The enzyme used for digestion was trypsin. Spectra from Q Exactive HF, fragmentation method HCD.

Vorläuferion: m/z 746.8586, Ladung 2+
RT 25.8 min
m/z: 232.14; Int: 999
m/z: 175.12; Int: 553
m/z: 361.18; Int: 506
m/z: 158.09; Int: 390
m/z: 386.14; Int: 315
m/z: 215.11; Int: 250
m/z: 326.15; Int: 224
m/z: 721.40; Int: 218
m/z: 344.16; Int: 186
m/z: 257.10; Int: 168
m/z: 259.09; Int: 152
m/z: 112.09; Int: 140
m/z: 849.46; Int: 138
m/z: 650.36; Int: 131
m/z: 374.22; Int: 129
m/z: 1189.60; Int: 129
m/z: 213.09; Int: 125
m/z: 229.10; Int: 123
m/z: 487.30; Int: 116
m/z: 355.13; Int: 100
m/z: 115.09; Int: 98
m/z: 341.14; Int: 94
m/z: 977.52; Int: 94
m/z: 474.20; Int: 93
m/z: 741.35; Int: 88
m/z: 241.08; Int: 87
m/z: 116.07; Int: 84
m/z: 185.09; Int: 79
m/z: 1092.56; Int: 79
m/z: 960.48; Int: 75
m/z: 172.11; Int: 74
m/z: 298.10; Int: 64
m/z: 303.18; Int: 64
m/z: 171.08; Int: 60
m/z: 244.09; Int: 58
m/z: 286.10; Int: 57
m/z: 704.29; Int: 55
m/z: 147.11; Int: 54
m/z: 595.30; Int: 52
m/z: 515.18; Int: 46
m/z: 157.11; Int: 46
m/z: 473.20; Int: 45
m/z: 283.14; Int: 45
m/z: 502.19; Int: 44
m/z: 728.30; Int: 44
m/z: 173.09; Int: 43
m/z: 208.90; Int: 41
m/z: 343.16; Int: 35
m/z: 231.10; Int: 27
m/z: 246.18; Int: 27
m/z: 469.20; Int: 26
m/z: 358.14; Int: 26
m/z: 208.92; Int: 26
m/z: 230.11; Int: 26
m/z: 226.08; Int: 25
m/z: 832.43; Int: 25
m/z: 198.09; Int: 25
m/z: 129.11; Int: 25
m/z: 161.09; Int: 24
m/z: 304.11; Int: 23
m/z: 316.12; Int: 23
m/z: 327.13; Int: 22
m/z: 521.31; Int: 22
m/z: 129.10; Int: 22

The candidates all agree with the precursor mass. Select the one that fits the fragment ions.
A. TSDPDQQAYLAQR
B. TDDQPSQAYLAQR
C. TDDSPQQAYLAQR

A fits best. Matches among the b and y ions: 12 for A, 7 for B and 8 for C.

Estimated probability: 99%
Identified fragments: 112.09 imm. R-NH3 | 129.11 imm. R | 157.11 y1-H2O | 158.09 y1-NH3 | 161.09 a2 | 171.08 b2-H2O | 175.12 y1 | 286.10 b3-H2O | 303.18 y2 | 304.11 b3 | 341.14 PDQ internal | 374.22 y3 | 469.20 PDQQ internal | 487.30 y4 | 595.30 y10^2 | 650.36 y5 | 721.40 y6 | 832.43 y7-NH3 | 849.46 y7 | 977.52 y8 | 1092.56 y9 | 1189.60 y10